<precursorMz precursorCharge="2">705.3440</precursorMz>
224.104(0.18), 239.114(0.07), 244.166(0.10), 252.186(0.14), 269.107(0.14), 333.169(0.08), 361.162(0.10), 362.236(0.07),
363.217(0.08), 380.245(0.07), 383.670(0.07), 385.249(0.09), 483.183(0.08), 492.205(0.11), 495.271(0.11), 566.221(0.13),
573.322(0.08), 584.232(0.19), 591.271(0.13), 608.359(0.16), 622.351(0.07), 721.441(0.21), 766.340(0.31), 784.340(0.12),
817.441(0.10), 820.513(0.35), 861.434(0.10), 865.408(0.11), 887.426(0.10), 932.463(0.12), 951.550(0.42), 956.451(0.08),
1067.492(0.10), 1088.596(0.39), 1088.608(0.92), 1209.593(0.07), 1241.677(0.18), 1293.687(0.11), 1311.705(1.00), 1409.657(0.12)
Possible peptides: {"S[Phospho]PGHMVILDQTK[Label:2H(4)]": 0.99}
Modifications: phosphorylation on S1 and a SILAC label on K12; Formula: C57H93[2H]4N16O21PS; Mass error: +0.8 ppm; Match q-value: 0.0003; Protein match: SAFB-like transcription modulator (SLTM, Q9NWH9); Location: 553-564; Taxon: Homo sapiens; Neutral mass: 1408.673 Da; Order not shown by the fragments: S1-P2, T11-K12
Fragment ions: b(3)-H3PO4 = 224.104 | y(2) = 252.186 | int HM = 269.107 | b(4)-H3PO4 = 361.162 | y(3)-H2O = 362.236 | y(3)-NH3 = 363.217 | y(3) = 380.245 | b(5)-H3PO4 = 492.205 | y(4) = 495.271 | y(10)²⁺ = 573.322 | b(6)-H3PO4 = 591.271 | y(5) = 608.359 | y(6) = 721.441 | b(8)-H3PO4 = 817.441 | y(7) = 820.513 | b(9)-H3PO4 = 932.463 | y(8) = 951.550 | y(9) = 1088.608

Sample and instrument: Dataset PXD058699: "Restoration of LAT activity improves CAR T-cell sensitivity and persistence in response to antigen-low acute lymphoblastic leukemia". Material from Homo sapiens was analysed. Protein digestion was performed with trypsin. MS instrument: Q Exactive HF-X. Fragment m/z values are singly charged equivalents where a charge could be assigned, and as recorded otherwise.